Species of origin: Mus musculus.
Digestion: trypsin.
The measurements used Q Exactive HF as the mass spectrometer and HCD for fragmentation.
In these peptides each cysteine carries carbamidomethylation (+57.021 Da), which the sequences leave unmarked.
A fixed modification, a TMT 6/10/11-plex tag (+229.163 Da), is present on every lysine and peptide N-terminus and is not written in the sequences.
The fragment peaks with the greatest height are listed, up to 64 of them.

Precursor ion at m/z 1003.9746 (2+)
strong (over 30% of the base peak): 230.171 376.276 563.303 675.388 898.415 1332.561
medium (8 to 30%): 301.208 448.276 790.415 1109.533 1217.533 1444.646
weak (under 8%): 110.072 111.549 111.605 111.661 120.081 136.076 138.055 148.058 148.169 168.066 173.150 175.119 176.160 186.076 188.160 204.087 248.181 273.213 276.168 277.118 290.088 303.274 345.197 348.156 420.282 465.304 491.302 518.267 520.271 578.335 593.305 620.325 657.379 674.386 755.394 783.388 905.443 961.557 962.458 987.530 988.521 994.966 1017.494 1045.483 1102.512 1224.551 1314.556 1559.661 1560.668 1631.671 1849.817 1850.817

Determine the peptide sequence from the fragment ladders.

Precursor record: m/z 1003.9746 | charge 2+ | neutral mass 2005.935 Da.

y ions: C-terminus first, starting mass water plus a proton (19.018):
y1 376.276: +357.258 = K(+229.16)
y2 491.302: +115.026 = D
y3 578.335: +87.033 = S
y4 675.388: +97.053 = P
y5 790.415: +115.027 = D
y6 905.443: +115.028 = D
y7 962.458: +57.015 = G
y8 1109.533: +147.075 = F
y9 1224.551: +115.018 = D
y11 1444.646: +220.095 = possibly G + Y
y12 1559.661: +115.015 = D
Remaining mass between the last y ion and MH+: 447.28 = possibly A + F, after taking off the terminal +229.16

b series, read from the N-terminus, starting from a proton (1.007):
b1 301.208: +300.201 = A with the terminal +229.16
b2 448.276: +147.068 = F
b3 563.303: +115.027 = D
b4 620.325: +57.022 = G
b5 783.388: +163.063 = Y
b6 898.415: +115.027 = D
b7 1045.483: +147.068 = F
b8 1102.512: +57.029 = G
b9 1217.533: +115.021 = D
b10 1332.561: +115.028 = D
b 1631.671: +299.110 = a gap (residues unknown)
Last b -> MH+ - H2O (whole peptide): 357.26 = K(+229.16)

Matched to AFDGYDFGDDPSDK, 2005.931 Da calc.

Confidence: 99%
Fragment assignments: 675.388 = y4, 376.276 = y1, 563.303 = b3, 1332.561 = b10, 230.171 = intact tag, 898.415 = b6, 301.208 = b1, 1217.533 = b9, 790.415 = y5, 1109.533 = y8, 1444.646 = y11, 448.276 = b2, 783.388 = b5, 620.325 = b4, 273.213 = a1, 755.394 = a5, 962.458 = y7, 1631.671 = b13, 1045.483 = b7, 491.302 = y2, 657.379 = y4-18, 578.335 = y3, 420.282 = a2, 1224.551 = y9, 994.966 = prec-18^2, 136.076 = Y immonium, 905.443 = y6, 120.081 = F immonium, 1314.556 = b10-18, 1102.512 = b8, 1560.668 = y12 M+1, 1559.661 = y12, 1017.494 = a7